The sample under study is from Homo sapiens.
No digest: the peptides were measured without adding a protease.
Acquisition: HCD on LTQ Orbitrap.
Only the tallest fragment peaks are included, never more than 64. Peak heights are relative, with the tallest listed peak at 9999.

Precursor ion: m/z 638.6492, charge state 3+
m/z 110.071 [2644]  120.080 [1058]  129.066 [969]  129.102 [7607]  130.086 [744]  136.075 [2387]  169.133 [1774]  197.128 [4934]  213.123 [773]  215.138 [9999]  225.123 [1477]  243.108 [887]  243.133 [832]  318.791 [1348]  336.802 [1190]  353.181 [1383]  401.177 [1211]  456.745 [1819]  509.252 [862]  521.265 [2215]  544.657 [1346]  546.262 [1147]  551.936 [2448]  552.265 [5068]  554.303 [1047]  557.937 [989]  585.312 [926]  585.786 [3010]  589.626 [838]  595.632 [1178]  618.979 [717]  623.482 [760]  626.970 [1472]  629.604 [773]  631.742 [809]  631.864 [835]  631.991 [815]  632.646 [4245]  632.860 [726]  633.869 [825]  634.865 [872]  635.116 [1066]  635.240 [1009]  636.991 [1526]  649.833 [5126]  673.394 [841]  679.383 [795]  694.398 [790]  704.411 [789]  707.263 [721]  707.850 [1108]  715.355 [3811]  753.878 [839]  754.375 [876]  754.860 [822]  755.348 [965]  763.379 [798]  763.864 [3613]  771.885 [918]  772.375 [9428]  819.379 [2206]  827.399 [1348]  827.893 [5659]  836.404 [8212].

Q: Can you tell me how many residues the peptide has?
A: Length: 15 residues.

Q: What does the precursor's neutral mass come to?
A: 1912.926 Da, found by subtracting 1.00728 from the m/z and multiplying the difference by 3.

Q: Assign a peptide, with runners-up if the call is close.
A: EIQNMKEEMARHLRE (prob. 0.99)

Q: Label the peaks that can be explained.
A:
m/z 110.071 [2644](Imm-H)  120.080 [1058](unknown)  129.066 [969](unknown)  129.102 [7607](unknown)  130.086 [744](unknown)  136.075 [2387](unknown)  169.133 [1774](unknown)  197.128 [4934](unknown)  213.123 [773](unknown)  215.138 [9999](a2)  225.123 [1477](b2-H2O)  243.108 [887](internal QN)  243.133 [832](b2)  318.791 [1348](unknown)  336.802 [1190](unknown)  353.181 [1383](b3-H2O)  401.177 [1211](unknown)  456.745 [1819](y7++)  509.252 [862](unknown)  521.265 [2215](y8++)  544.657 [1346](unknown)  546.262 [1147](unknown)  551.936 [2448](unknown)  552.265 [5068](unknown)  554.303 [1047](y4)  557.937 [989](y13+++)  585.312 [926](unknown)  585.786 [3010](y9++)  589.626 [838](unknown)  595.632 [1178](y14+++)  618.979 [717](unknown)  623.482 [760](unknown)  626.970 [1472](unknown)  629.604 [773](unknown)  631.742 [809](unknown)  631.864 [835](unknown)  631.991 [815](unknown)  632.646 [4245](precursor-H2O+++)  632.860 [726](unknown)  633.869 [825](unknown)  634.865 [872](unknown)  635.116 [1066](unknown)  635.240 [1009](unknown)  636.991 [1526](unknown)  649.833 [5126](y10++)  673.394 [841](unknown)  679.383 [795](unknown)  694.398 [790](unknown)  704.411 [789](unknown)  707.263 [721](unknown)  707.850 [1108](unknown)  715.355 [3811](y11++)  753.878 [839](unknown)  754.375 [876](unknown)  754.860 [822](unknown)  755.348 [965](unknown)  763.379 [798](unknown)  763.864 [3613](y12-NH3++)  771.885 [918](unknown)  772.375 [9428](y12++)  819.379 [2206](unknown)  827.399 [1348](y13-H2O++)  827.893 [5659](y13-NH3++)  836.404 [8212](y13++).